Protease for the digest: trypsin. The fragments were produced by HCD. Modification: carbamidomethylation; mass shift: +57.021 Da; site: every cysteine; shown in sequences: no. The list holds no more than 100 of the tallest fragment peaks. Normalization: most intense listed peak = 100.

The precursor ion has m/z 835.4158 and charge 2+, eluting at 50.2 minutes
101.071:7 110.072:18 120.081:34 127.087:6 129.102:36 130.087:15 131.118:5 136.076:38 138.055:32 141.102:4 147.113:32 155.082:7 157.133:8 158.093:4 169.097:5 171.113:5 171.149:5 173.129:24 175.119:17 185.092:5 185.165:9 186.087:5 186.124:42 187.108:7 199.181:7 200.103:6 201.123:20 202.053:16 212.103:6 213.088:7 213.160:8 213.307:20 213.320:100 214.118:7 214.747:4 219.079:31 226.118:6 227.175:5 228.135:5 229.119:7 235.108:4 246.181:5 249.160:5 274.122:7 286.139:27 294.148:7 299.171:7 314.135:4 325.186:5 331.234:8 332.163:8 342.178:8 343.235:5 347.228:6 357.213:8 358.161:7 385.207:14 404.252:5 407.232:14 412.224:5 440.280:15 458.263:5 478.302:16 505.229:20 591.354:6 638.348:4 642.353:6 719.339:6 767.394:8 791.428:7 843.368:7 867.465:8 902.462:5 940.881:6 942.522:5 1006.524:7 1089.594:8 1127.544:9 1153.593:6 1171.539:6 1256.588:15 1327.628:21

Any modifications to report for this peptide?
Yes, record oxidation on M2 and oxidation on M14.

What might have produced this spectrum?
AM[Oxidation]LGQFSQAEALLM[Oxidation]K [near certain, 99%]

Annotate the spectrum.
- 101.071: immonium Q
- 120.081: immonium F
- 129.102: y1-H2O
- 130.087: y1-NH3
- 147.113: y1
- 155.082: b2-CH4SO
- 219.079: b2
- 294.148: y2
- 325.186: b4-CH4SO
- 332.163: b3
- 343.235: y3-CH4SO
- 407.232: y3
- 591.354: y5
- 791.428: y7
- 902.462: y8-NH3
- 942.522: y9-CH4SO
- 1006.524: y9
- 1089.594: y10-CH4SO
- 1153.593: y10

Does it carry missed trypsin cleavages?
Missed cleavages: none.

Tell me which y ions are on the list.
y1, y2, y3, y5, y7, y9 and y10.

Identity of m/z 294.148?
m/z 294.148 is assigned as y2, that is, the last 2 residues (MK), charge 1+.